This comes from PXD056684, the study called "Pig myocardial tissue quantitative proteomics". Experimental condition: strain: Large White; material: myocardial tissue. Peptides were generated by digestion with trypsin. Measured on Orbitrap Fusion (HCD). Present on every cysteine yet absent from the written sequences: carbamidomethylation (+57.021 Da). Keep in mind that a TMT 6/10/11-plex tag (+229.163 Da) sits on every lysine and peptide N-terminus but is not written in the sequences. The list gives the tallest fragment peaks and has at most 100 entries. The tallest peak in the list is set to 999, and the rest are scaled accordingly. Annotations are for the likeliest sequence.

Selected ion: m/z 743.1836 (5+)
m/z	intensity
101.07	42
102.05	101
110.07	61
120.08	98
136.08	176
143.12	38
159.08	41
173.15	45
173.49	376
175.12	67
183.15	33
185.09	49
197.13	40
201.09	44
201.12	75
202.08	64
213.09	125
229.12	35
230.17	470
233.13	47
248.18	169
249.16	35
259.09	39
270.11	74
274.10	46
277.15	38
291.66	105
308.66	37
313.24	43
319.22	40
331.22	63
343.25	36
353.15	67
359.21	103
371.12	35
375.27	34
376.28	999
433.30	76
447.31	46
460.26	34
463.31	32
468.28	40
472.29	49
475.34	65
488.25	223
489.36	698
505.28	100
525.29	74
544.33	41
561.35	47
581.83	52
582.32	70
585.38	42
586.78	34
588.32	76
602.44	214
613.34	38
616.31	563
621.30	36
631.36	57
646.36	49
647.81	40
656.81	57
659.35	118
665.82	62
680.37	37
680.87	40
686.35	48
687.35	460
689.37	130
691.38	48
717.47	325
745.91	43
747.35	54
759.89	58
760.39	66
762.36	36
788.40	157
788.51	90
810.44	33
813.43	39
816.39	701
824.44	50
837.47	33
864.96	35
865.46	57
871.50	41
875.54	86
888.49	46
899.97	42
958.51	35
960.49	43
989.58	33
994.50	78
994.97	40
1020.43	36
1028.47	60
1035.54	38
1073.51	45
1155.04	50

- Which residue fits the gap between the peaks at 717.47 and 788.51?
  Gap of 71.04 observed, consistent with residue mass 71.04 for alanine (A).

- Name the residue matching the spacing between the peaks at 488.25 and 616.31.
  For a gap of 128.06, the match is glutamine (Q), with residue mass 128.06.

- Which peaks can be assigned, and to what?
  376.28 y1+ | 489.36 y2+ | 602.44 y3+ | 717.47 y4+ | 788.51 y5+ | 875.54 y6+ | 989.58 y7+ | 359.21 b1+ | 488.25 b2+ | 616.31 b3+ | 687.35 b4+ | 816.39 b5+ | 1028.47 b7+ | 1073.51 b16++ | 1155.04 b17++ | 331.22 a1+ | 460.26 a2+ | 588.32 a3+ | 659.35 a4+ | 788.40 a5+ | 159.08 internal GT | 185.09 internal PD-CO | 201.09 internal AE | 201.12 internal DL-CO | 202.08 internal NS | 213.09 internal PD | 229.12 internal DL | 249.16 internal YL-CO | 259.09 internal EE | 270.11 internal PDG | 274.10 internal DGT | 277.15 internal YL | 544.33 internal ADK | 631.36 internal ADKS | 101.07 immonium Q | 102.05 immonium E | 136.08 immonium Y | 230.17 whole tag

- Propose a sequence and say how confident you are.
  EEQAEPDGTEEADKSAYLMGLNSADLLK
Chance of being right: 99%

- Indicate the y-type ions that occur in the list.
  y1, y2, y3, y4, y5, y6 and y7.

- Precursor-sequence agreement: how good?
  The theoretical m/z is 743.1834, which gives an error of +0.3 ppm.